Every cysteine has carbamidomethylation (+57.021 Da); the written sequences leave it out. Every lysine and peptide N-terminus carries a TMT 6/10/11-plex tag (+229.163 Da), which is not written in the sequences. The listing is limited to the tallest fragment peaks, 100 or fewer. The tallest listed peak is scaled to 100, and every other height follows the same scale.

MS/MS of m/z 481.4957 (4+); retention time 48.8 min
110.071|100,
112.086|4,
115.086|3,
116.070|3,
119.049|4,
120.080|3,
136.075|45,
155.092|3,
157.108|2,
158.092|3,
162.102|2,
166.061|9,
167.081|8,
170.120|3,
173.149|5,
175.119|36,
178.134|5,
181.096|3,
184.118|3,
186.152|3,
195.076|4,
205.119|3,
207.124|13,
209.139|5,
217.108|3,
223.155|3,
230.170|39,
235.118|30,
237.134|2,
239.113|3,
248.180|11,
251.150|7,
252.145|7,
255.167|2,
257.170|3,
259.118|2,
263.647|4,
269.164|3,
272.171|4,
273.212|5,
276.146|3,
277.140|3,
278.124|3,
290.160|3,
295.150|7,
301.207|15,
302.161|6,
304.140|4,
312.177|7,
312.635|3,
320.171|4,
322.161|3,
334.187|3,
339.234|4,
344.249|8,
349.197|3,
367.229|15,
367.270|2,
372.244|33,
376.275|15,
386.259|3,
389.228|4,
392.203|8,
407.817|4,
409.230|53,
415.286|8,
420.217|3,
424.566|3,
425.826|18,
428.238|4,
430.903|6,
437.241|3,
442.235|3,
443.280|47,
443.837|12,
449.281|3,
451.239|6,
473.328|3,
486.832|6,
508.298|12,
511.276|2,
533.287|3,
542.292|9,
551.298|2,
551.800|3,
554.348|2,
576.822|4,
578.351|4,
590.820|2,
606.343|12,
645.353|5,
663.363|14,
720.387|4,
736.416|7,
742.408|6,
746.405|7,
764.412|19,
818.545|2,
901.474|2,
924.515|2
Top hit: AAAYGTHLS[Phospho]PHVPHR
Confidence: 99%
Modifications: phosphorylation on S9
Elemental formula: C80[13C]4H129N25[15N]O24P
Theoretical neutral mass: 1921.9515 Da
Mass error: +1.1 ppm
Bond coverage: 13 of 14
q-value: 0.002
Source protein: Integrin beta-4 (ITGB4, P16144)
Taxon: Homo sapiens
Observed mass: 1921.954 Da
Specificity: one end was not made by the enzyme
Order taken from the database: L8-S9
Peak annotations: 110.071 [imm H], 409.230 [y3], 443.280 [b3], 136.075 [imm Y], 230.170 [tag ion], 175.119 [y1], 372.244 [b2], 235.118 [internal PH], 764.412 [b6], 301.207 [b1], 663.363 [b5], 207.124 [internal PH-CO], 508.298 [y4], 606.343 [b4], 542.292 [b9-H3PO4++], 392.203 [y3-NH3], 415.286 [a3], 344.249 [a2], 736.416 [a6], 312.177 [y2], 251.150 [internal HL], 295.150 [y2-NH3], 746.405 [b6-H2O], 451.239 [b7++], 742.408 [y6], 645.353 [y5], 273.212 [a1], 209.139 [internal HV-CO], 112.086 [imm R-NH3], 578.351 [a4], 442.235 [b7-H2O++], 158.092 [y1-NH3], 239.113 [internal TH], 223.155 [internal HL-CO], 205.119 [y3++], 334.187 [internal PHV], 901.474 [b7], 924.515 [y8-H3PO4], 590.820 [b10-H3PO4++], 237.134 [internal HV], 157.108 [y1-H2O]

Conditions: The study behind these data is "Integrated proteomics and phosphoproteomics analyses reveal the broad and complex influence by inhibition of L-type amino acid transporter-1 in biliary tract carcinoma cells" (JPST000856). The specimen is from Homo sapiens. Recorded for this sample: strain: HuCCT1; material: biliary tract cancer cells; extract: IMAC phosphopeptide enrichment. Digestion protease: trypsin. Data acquired on Q Exactive.